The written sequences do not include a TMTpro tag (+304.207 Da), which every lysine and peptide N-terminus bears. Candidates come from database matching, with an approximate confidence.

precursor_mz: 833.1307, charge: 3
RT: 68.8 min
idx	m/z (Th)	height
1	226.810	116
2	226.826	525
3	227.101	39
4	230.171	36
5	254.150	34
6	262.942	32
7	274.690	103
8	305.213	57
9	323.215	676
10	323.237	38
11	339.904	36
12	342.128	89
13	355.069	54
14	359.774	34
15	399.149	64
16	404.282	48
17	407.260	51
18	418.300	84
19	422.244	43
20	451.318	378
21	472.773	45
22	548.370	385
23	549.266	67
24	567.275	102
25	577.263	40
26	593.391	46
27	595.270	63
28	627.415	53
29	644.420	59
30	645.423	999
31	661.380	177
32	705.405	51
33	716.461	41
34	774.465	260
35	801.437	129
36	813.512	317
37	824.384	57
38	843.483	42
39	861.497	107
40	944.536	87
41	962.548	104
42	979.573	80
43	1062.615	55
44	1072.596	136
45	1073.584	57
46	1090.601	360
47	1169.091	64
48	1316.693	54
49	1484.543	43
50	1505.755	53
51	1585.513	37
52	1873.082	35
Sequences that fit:
- LNELSTQPEDGPVPAPPK [99%]
PTMs: only the fixed ones; Explained intensity: 71%; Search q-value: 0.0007; Source protein: Uncharacterized protein (Bd3284, Q6MI85); Protein's organism: Bdellovibrio bacteriovorus; Neutral mass: 2496.370 Da
Ion assignments: 227.10: internal PE, 254.15: internal GPV, 274.69: y2 2+, 305.21: intact tag, 323.22: y3 2+, 342.13: internal PED, 399.15: internal PEDG, 407.26: y5 2+, 418.30: b1, 451.32: y1, 548.37: y2, 595.27: internal PEDGPV, 627.42: y3-H2O, 645.42: y3, 661.38: b3, 716.46: y4, 774.47: b4, 813.51: y5, 843.48: b5-H2O, 861.50: b5, 944.54: b6-H2O, 962.55: b6, 1072.60: b7-H2O, 1073.58: b7-NH3, 1090.60: b7, 1316.69: b9

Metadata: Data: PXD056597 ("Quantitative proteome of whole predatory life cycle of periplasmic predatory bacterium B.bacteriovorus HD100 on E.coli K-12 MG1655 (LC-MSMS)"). The biological source of the sample is Bdellovibrio bacteriovorus HD100. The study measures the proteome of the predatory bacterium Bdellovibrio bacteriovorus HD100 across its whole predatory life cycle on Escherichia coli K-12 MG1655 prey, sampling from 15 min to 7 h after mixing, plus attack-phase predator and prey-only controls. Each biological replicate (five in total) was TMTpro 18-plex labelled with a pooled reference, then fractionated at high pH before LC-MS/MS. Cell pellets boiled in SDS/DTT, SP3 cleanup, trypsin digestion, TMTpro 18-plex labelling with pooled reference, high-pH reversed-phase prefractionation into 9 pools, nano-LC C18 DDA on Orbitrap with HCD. The digesting enzyme was trypsin. The peptides were measured on Orbitrap Fusion Lumos.